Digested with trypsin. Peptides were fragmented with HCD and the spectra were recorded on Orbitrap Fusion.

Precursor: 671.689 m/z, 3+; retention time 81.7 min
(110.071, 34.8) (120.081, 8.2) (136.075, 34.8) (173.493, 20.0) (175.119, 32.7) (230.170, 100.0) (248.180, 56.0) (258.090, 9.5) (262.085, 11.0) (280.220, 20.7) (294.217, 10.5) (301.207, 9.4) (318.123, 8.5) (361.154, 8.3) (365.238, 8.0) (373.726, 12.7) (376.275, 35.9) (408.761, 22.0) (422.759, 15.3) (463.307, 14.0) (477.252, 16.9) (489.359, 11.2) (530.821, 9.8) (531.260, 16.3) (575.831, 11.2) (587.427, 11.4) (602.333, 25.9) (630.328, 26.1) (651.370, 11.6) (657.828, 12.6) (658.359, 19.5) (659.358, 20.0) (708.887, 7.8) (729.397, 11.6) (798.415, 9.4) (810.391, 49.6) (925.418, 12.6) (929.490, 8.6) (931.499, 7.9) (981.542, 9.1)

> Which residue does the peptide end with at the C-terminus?
Arginine (R)

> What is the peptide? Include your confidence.
(+229.16)-K(+229.16)PC(+57.02)PFDGGVYVC(+57.02)R
ID confidence: 0.99

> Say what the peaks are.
{"120.081": "imm(F)", "136.075": "imm(Y)", "175.119": "y1", "230.170": "intact tag", "294.217": "b1^2", "318.123": "y2-NH3", "422.759": "b3^2", "587.427": "b1", "602.333": "b6^2", "659.358": "b8^2", "708.887": "b9^2", "810.391": "y7", "925.418": "y8"}

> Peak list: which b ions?
b1, b3, b6, b8 and b9.

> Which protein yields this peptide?
Myosin-binding protein C, cardiac-type (A0A8D1JYK6), residues 1427 to 1439 (not unique: other genes encoding it, 25).

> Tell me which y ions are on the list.
y1, y7 and y8.